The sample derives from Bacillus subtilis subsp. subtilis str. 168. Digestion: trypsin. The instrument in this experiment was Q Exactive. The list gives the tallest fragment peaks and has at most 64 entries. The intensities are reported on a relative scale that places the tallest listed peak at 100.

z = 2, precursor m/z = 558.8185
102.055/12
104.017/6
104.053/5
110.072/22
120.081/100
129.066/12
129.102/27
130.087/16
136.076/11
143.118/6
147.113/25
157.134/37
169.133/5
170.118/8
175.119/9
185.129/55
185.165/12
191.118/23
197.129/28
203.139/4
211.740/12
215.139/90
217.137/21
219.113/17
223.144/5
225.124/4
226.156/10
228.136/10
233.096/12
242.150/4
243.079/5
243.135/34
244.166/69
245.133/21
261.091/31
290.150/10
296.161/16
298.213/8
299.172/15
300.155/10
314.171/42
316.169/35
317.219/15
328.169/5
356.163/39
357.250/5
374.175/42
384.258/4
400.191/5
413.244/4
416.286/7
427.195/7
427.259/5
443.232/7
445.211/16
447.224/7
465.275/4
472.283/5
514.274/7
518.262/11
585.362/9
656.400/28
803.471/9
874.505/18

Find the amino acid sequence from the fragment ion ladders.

The precursor is at m/z 558.8185, its charge is 2+, and its neutral mass is 1115.622 Da.

y series from the C-terminal end, starting value H2O + H+ (19.018):
y1 147.113: +128.095 = K
y2 244.166: +97.053 = P
y3 357.250: +113.084 = L/I
y4 472.283: +115.033 = a mass that would fit D
y5 585.362: +113.079 = L/I
y6 656.400: +71.038 = A
y7 803.471: +147.071 = F
y8 874.505: +71.034 = A
The whole peptide (MH+) lies 242.12 above the last y ion, matching a gap, perhaps E + L/I, or K + N

Starting from a proton (1.007), the b series reads from the N-terminus:
b2 243.135: +242.128 = a gap, perhaps E + L/I, or K + N
b3 314.171: +71.036 = A

Sequence with mass gaps: <242.128>AFAL<115.033>LPK. L stands for leucine or isoleucine, which have the same mass.

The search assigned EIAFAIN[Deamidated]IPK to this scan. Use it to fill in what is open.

- EI: calculated 242.127, observed 242.128
- N[Deamidated]: calculated 115.027, observed 115.033
Calculated mass 1115.623 Da; observed 1115.622 Da.

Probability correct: 99%
Annotated peaks:
102.055 a1
120.081 imm F
129.102 y1-H2O
130.087 y1-NH3
147.113 y1
157.134 IA-CO internal
185.129 IA internal
191.118 AF-CO internal
215.139 a2
219.113 AF internal
225.124 b2-H2O
226.156 y2-H2O
243.135 b2
244.166 y2
290.150 AFA internal
296.161 b3-H2O
300.155 AIN[Deamidated] internal
314.171 b3
357.250 y3
443.232 b4-H2O
447.224 FAIN[Deamidated] internal
472.283 y4
585.362 y5
656.400 y6
803.471 y7
874.505 y8